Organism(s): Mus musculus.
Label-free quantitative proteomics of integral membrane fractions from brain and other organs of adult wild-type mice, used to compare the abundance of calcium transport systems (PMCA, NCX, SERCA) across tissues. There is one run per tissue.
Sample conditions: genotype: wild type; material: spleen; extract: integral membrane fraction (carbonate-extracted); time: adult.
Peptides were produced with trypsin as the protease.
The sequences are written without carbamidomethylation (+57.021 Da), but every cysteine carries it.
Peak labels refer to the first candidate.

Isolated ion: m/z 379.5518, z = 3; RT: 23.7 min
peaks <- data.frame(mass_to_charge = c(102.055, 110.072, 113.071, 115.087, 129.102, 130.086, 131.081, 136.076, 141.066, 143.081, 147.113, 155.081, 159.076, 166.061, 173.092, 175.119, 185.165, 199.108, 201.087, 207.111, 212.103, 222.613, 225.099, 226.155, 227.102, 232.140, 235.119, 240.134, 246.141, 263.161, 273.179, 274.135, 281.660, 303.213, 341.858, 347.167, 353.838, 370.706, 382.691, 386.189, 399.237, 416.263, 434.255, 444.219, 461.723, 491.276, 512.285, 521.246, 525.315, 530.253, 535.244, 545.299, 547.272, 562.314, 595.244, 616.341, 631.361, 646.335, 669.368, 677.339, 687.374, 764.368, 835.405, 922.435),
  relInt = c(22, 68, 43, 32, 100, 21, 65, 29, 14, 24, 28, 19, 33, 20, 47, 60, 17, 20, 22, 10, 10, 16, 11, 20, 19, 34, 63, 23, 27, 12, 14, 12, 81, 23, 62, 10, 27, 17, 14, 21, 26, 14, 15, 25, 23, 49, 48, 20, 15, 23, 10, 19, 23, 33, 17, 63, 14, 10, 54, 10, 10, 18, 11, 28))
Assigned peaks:
y(1) 175.12
y(2) 232.14
y(3) 347.17
y(4) 444.22
y(4)^2 222.61
y(6) 669.37
y(7)^2 399.24
y(9)^2 512.29
y(9)^3 341.86
immonium E 102.06
Proposed peptide: LPEKPKPN(+0.98)GR
Probability correct: 0.98
PTMs: deamidation on N8
Precursor error: -1.2 ppm
Intensity explained: 20%
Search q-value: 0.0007
From protein: Protein LYRIC (Mtdh, Q80WJ7)
Position in protein: 121-130
Protein's organism: Mus musculus
Precursor neutral mass: 1135.634 Da